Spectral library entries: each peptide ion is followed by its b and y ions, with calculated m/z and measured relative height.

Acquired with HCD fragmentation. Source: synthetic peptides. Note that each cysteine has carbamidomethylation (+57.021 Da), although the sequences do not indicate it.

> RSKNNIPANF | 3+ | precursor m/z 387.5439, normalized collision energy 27
166.086 56 y1
244.140 2 b2
280.129 4 y2
300.664 13 b5^2
357.206 100 b6^2
372.235 2 b3
405.733 41 b7^2
441.251 36 b8^2
448.219 2 y4
486.278 3 b4
498.273 13 b9^2
600.321 9 b5
713.405 22 b6

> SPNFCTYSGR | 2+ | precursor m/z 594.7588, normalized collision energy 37
175.119 22 y1
185.092 37 b2
232.140 10 y2
299.135 13 b3
319.172 24 y3
372.161 1 y6^2
446.203 6 b4
482.236 33 y4
551.243 6 y9^2
583.283 66 y5
743.314 100 y6
890.383 88 y7
1004.425 74 y8
1101.478 1 y9

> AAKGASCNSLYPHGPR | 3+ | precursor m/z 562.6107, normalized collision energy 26
110.071 1 Imm-H
143.081 1 b2
175.119 1 y1
233.630 2 y4^2
271.176 1 b3
272.172 1 y2
282.156 13 y5^2
328.198 1 b4
329.193 4 y3
363.688 4 y6^2
380.674 1 b8^2
399.235 2 b5
424.190 6 b9^2
463.746 1 y8^2
466.252 2 y4
480.732 1 b10^2
563.305 100 y5
600.783 1 y10^2
644.299 4 y11^2
646.298 2 b7
679.320 1 b13^2
679.817 3 y12^2
707.830 1 b14^2
708.328 15 y13^2
726.368 16 y6
760.341 1 b8
772.375 5 y14^2
839.452 4 y7
847.373 5 b9
926.484 2 y8
960.457 9 b10
1040.527 1 y9
1123.520 3 b11

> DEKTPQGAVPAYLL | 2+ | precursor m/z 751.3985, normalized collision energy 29
132.102 7 y1
245.077 4 b2
245.186 64 y2
373.172 9 b3
408.249 9 y3
414.198 7 b8^2
463.733 13 b9^2
474.219 18 b4
512.259 8 b10^2
547.777 10 b11^2
571.272 5 b5
576.339 100 y5
629.309 28 b12^2
675.408 13 y6
685.851 10 b13^2
699.331 9 b6
756.352 2 b7
827.389 18 b8
926.458 94 b9
1028.578 7 y10
1094.548 36 b11
1257.611 37 b12
1370.695 2 b13

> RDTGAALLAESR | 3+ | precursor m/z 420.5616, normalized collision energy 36
175.119 21 y1
231.619 1 y4^2
262.151 63 y2
272.135 3 b2
286.643 1 b6^2
373.183 6 b3
391.194 24 y3
430.204 13 b4
462.231 88 y4
501.242 46 b5
572.279 100 b6
575.315 59 y5
685.363 41 b7
688.399 8 y6
759.436 2 y7
798.447 2 b8